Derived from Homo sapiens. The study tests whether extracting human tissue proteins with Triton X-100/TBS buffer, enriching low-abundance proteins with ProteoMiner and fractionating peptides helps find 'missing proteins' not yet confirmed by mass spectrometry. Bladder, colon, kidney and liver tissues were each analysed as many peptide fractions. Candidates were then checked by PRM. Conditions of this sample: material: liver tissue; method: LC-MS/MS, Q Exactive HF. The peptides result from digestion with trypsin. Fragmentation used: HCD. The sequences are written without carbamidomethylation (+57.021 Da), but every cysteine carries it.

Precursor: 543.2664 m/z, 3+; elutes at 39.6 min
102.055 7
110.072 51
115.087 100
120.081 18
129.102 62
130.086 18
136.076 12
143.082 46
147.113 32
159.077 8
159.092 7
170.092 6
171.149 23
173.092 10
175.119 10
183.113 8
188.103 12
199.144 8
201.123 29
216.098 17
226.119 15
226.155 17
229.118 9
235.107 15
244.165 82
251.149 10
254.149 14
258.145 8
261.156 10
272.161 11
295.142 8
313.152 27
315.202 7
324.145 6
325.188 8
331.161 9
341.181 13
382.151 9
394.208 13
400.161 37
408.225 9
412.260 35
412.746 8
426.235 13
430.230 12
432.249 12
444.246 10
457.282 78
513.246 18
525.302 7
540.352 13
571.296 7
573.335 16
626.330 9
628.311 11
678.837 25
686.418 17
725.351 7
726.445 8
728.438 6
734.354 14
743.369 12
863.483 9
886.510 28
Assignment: [+43.0058]-VETNYDHWKPAPK
Certainty: confident, 99%
Modifications: carbamylation on the N-terminus
Precursor mass error: -1.0 ppm
Cleavages seen: 10 of 12
Measured neutral mass: 1626.777 Da
Order not shown by the fragments: Y5-D6, H7-W8
Fragment assignments: 102.055 = imm(E) | 110.072 = imm(H) | 115.087 = a1 | 129.102 = y1-H2O | 130.086 = y1-NH3 | 136.076 = imm(Y) | 143.082 = b1 | 147.113 = y1 | 159.092 = imm(W) | 188.103 = TN-CO internal | 216.098 = TN internal | 226.155 = y2-H2O | 244.165 = y2 | 315.202 = y3 | 324.145 = HW internal | 412.260 = y4 | 432.249 = y7^2 | 540.352 = y5 | 571.296 = y9^2 | 628.311 = y10^2 | 678.837 = y11^2 | 734.354 = y12-H2O^2 | 743.369 = y12^2 | 863.483 = y7